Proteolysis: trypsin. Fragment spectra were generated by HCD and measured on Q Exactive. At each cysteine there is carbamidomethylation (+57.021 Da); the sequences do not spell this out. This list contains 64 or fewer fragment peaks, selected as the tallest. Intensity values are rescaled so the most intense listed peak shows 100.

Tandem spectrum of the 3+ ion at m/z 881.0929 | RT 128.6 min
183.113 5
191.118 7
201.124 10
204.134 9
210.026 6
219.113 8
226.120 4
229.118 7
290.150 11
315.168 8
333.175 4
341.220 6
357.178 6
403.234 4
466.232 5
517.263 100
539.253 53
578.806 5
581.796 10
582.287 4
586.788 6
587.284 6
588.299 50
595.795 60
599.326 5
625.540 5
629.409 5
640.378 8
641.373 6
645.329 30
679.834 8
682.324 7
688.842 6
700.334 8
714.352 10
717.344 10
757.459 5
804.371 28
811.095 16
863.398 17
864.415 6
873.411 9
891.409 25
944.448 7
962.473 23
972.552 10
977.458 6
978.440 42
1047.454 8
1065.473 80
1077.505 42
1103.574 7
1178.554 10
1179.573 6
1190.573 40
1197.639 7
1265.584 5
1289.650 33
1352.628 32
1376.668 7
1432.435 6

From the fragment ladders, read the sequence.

The precursor sits at m/z 881.0929 with charge 3+, so the neutral mass is 2640.257 Da.

Series: y; read from: C-terminus; start: water plus a proton (19.018):
y2 204.134: +185.116 = tentatively G + K, order unknown
y3 333.175: +129.041 = possibly E
y5 517.263: +184.088 = tentatively P + S, order unknown
y6 588.299: +71.036 = A
y7 717.344: +129.045 = E
y8 804.371: +87.027 = S
y9 891.409: +87.038 = S
y10 978.440: +87.031 = S
y11 1065.473: +87.033 = S
y12 1178.554: +113.081 = L/I
y13 1265.584: +87.030 = S
y14 1352.628: +87.044 = S
End of the y ladder to MH+: 1288.64 = a gap that this step does not resolve

Series: b; read from: N-terminus; start: a proton (1.007):
b? 700.334: +699.327 = a gap that this step does not resolve
b? 863.398: +163.064 = Y
b? 962.473: +99.075 = V
b? 1077.505: +115.032 = D
b? 1190.573: +113.068 = L/I
b? 1289.650: +99.077 = V
b? 1376.668: +87.018 = S

These singly charged ions give only part of the sequence: [gap 699.327]YVDLVSSLSSSSEA[gap 184.088][gap 129.041][gap 185.116]. Any L could be I.

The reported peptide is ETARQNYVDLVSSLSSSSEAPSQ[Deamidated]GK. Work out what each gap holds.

699.327: ETARQN, 699.330 by calculation
184.088: PS, 184.085 by calculation
129.041: Q[Deamidated], 129.043 by calculation
185.116: GK, 185.116 by calculation
Calculated mass 2640.251 Da; observed 2640.257 Da.

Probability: 98%
Labelled peaks:
517.26 → y(5)+
1065.47 → y(11)+
595.80 → b(10)++
539.25 → b(9)++
588.30 → y(6)+
978.44 → y(10)+
1077.51 → b(9)+
1190.57 → b(10)+
1289.65 → b(11)+
1352.63 → y(14)+
645.33 → b(11)++
804.37 → y(8)+
891.41 → y(9)+
962.47 → b(8)+
863.40 → b(7)+
201.12 → SL internal
1178.55 → y(12)+
717.34 → y(7)+
204.13 → y(2)+
1047.45 → y(11)-H2O+
315.17 → y(3)-H2O+
679.83 → b(12)-H2O++
700.33 → b(6)+
944.45 → b(8)-H2O+
682.32 → b(6)-H2O+
229.12 → DL internal
1376.67 → b(12)+
688.84 → b(12)++
587.28 → b(10)-NH3++
586.79 → b(10)-H2O++
1265.58 → y(13)+
183.11 → SL-H2O internal
333.18 → y(3)+